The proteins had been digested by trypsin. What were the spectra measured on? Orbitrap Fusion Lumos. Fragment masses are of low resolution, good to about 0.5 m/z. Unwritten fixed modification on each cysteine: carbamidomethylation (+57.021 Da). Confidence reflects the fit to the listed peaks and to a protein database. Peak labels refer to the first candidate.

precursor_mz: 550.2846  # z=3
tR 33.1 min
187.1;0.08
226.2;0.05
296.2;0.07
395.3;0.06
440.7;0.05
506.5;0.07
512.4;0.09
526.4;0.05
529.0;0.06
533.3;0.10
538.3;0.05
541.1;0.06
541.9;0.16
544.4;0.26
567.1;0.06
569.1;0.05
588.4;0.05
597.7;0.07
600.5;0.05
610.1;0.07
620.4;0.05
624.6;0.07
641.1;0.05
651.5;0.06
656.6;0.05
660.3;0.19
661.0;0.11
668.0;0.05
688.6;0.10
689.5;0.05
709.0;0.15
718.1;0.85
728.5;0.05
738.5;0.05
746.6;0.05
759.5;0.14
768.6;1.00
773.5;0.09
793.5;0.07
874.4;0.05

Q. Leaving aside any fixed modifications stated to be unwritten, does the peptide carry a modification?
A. No, nothing to report.

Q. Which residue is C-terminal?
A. Arginine, written R.

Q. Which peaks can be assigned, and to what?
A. a2 187.1, b10++ 541.1, precursor-H2O+++ 544.4, y10++ 610.1, y11++ 660.3, b6 688.6, b6 iso1 689.5, y12-H2O++ 709.0, y12++ 718.1, y13-H2O++ 759.5, y13++ 768.6

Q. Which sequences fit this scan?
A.
1) LTDTTRFTGSHKER, 99%

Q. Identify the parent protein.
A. Tubulin polymerization-promoting protein (TPPP, A0A6J0VEI4), residues 165 to 178.